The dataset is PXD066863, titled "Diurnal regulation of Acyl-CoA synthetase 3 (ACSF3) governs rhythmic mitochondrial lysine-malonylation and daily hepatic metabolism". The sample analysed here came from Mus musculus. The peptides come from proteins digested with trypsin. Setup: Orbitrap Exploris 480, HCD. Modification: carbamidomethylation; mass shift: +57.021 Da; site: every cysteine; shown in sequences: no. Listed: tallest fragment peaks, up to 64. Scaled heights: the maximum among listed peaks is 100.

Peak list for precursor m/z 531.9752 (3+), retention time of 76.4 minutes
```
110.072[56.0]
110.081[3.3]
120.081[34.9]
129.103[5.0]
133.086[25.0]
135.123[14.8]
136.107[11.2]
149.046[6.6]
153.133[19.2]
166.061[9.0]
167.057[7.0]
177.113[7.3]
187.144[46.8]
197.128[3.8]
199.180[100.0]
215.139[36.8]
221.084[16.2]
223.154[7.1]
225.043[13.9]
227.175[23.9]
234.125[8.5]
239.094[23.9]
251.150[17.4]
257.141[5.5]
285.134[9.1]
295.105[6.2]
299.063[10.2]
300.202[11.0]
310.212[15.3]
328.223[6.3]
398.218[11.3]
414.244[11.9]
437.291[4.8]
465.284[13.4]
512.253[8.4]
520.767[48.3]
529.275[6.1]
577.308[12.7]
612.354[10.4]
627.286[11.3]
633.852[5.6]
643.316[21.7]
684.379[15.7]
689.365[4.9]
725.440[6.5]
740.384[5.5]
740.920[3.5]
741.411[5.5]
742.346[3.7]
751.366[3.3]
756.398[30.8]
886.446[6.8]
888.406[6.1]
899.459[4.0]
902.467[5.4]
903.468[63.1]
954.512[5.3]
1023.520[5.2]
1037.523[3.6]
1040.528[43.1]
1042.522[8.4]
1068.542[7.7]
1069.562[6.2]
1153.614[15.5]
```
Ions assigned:
* 110.072 = imm. H
* 120.081 = imm. F
* 135.123 = y1-H2O
* 136.107 = y1-NH3
* 153.133 = y1
* 187.144 = internal LT-CO
* 197.128 = internal LT-H2O
* 199.180 = a2
* 215.139 = internal LT
* 223.154 = internal IH-CO
* 227.175 = b2
* 251.150 = internal IH
* 257.141 = internal HF-CO
* 285.134 = internal HF
* 300.202 = y2
* 310.212 = b3-H2O
* 328.223 = b3
* 398.218 = internal IHF
* 414.244 = y3
* 465.284 = internal TIIH
* 520.767 = y8++
* 529.275 = y4
* 577.308 = y9++
* 633.852 = y10++
* 643.316 = y5
* 684.379 = y11++
* 740.920 = y12++
* 756.398 = y6
* 886.446 = y7-NH3
* 903.468 = y7
* 1040.528 = y8
* 1153.614 = y9
Rank 1: LLTIIHFINDNFK[+6.0201] (confident)
Elemental formula: C70[13C]6H118N18O19 | Mass error: +1.0 ppm | Matched intensity: 74% | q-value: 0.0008 | Observed mass: 1592.904 Da